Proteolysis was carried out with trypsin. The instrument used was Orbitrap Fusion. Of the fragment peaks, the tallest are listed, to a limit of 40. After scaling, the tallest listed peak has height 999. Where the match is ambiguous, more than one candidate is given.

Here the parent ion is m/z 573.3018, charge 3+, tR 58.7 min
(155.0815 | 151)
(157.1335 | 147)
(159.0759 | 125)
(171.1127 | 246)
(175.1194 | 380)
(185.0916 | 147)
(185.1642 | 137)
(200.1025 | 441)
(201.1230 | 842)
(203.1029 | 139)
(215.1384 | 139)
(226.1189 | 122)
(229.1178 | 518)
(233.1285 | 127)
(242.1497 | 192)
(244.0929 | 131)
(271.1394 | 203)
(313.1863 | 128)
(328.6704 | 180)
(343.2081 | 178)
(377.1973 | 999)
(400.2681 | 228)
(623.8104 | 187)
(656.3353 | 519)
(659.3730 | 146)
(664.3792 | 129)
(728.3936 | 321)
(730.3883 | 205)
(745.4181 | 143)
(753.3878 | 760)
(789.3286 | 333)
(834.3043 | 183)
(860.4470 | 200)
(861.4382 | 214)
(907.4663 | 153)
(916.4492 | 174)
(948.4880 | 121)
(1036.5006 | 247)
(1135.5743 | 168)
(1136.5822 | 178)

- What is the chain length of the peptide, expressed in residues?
  A total of 16 residues.

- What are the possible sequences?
  AGAAALQVEDQTYPKR
Confidence in the match: 0.99

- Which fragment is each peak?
  200.1025 = b(3), 175.1194 = y(1), 1036.5006 = y(8), 400.2681 = y(3), 271.1394 = b(4), 623.8104 = y(10)-NH3²⁺, 1136.5822 = y(9) isotope, 1135.5743 = y(9), 907.4663 = y(7), 664.3792 = y(5), 313.1863 = int ALQ